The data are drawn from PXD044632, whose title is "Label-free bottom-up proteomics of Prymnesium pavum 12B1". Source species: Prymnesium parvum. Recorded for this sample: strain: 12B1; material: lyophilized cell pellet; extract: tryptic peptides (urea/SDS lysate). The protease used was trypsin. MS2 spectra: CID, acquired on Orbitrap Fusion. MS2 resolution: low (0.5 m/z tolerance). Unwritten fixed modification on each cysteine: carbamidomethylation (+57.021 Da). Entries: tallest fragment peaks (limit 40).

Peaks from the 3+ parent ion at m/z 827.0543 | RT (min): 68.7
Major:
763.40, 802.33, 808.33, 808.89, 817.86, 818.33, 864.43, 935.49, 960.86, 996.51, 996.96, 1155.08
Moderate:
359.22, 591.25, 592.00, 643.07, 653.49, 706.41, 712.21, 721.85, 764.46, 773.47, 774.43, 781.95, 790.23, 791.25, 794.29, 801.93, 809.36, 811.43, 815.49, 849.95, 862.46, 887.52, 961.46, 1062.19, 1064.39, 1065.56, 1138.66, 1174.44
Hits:
  VAADMAGNESIDKLEATGDGGATTKG (0.90)
Modifications: none; Molecular formula: C100H167N29O42S; Share of listed intensity explained: 60%; Bond coverage: 14 of 25; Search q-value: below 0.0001; From protein: Ribosomal protein/NADH dehydrogenase domain-containing protein (AB1Y20_003780, A0AB34J5N8); Protein's organism: Prymnesium parvum; Neutral mass: 2478.141 Da; Residues the ladder does not order: A3-D4, G7-D12, K13-L14, G20-T24
Matched peaks: y9 at 763.40 | y10 at 864.43 | y11 at 935.49 | y24(2+) at 1155.08 | y20(2+) at 960.86 | b25(3+) at 802.33 | y21(2+) at 996.51 | b16(2+) at 808.33 | y12 at 1064.39 | y8 at 706.41 | y22(2+) at 1062.19 | y9 13C at 764.46 | y7 at 591.25 | b12 at 1174.44 | b24(2+) at 1138.66 | b17-H2O(2+) at 849.95 | y14(2+) at 653.49 | y25(3+) at 794.29 | b13-H2O(2+) at 643.07 | b18(2+) at 887.52